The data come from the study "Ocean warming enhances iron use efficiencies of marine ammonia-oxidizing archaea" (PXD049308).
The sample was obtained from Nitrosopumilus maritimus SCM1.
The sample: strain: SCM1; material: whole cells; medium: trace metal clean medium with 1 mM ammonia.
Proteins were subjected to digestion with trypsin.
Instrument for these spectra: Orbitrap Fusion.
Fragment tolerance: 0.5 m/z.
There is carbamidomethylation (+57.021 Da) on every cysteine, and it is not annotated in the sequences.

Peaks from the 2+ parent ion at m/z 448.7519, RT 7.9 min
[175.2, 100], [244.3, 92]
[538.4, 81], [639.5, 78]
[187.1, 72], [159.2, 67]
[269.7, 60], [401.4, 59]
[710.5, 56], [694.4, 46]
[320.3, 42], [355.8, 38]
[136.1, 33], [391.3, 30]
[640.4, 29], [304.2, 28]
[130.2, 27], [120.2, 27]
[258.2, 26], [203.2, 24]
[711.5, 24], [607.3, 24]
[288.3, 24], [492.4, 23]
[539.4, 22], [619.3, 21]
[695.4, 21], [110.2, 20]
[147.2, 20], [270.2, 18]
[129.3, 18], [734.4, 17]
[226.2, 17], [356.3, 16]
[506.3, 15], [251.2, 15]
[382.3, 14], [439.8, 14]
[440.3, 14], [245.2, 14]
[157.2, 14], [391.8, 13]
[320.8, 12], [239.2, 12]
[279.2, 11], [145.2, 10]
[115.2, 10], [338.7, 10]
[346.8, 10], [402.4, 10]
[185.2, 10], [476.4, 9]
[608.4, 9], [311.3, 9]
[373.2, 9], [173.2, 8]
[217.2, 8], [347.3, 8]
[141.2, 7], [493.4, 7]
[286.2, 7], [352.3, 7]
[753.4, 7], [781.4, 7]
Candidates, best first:
1. DAATHLIR (prob. 99%)
Chemical formula: C38H65N13O12; Matched intensity: 54%; Stretches of unproven order: none
Labelled peaks:
110.2,imm H
157.2,y1-H2O
159.2,a2
175.2,y1
187.1,b2
258.2,b3
269.7,y4++
288.3,y2
320.3,y5++
355.8,y6++
391.3,y7++
401.4,y3
402.4,y3 isotope
439.8,parent-H2O++
538.4,y4
539.4,y4 isotope
639.5,y5
640.4,y5 isotope
710.5,y6
711.5,y6 isotope
781.4,y7